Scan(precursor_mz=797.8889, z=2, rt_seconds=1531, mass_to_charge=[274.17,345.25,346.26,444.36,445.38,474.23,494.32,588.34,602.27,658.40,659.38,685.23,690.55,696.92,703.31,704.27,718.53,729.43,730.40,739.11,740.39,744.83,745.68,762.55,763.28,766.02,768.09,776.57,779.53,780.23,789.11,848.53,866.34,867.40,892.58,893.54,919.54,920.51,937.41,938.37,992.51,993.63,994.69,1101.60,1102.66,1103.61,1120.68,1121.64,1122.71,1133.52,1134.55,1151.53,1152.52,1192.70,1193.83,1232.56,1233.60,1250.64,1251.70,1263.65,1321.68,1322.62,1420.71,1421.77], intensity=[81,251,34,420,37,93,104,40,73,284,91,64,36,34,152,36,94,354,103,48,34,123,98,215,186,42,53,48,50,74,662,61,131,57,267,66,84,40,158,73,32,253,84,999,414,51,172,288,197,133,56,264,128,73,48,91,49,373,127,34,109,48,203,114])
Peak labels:
274.17,y2+ +VR
345.25,y3+ +A
444.36,y4+ +V
658.40,y6+ +N[Deamidated]V
729.43,y7+ +A
892.58,y8+ +Y
993.63,y9+ +T
1121.64,y10+ +Q
1192.70,y11+ +A
1263.65,y12+ +A
696.92,y13++ +E
740.39,y14++ +S
474.23,b5+
602.27,b6+ +Q
703.31,b7+ +T
866.34,b8+ +Y
937.41,b9+ +A
1151.53,b11+ +N[Deamidated]V
1250.64,b12+ +V
1321.68,b13+ +A
1420.71,b14+ +V
685.23,b7-H2O+
1133.52,b11-H2O+
1232.56,b12-H2O+
789.11,p-H2O++
445.38,y4+ iso1
659.38,y6+ iso1
704.27,b7+ iso1
730.40,y7+ iso1
867.40,b8+ iso1
893.54,y8+ iso1
938.37,b9+ iso1
994.69,y9+ iso1
1122.71,y10+ iso1
1152.52,b11+ iso1
1193.83,y11+ iso1
1251.70,b12+ iso1
1322.62,b13+ iso1
1421.77,b14+ iso1
Hits:
#1 DSEAAQTYAN[Deamidated]VVAVR (95%)
Modified residues: deamidation on N10
Error: -0.1 ppm
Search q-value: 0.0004

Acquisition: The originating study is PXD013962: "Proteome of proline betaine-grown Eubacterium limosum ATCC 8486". Sample source (organism): Eubacterium limosum. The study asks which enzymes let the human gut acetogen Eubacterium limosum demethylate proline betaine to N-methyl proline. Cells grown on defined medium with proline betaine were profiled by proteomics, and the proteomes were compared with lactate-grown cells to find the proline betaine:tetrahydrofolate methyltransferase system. Sample conditions: strain: ATCC 8486; material: cells; medium: defined medium with 50 mM proline betaine; treatment: growth substrate proline betaine. The proteins had been digested by trypsin. Analysis was carried out on Orbitrap Fusion. The fragment scans are low resolution (about ±0.5 m/z).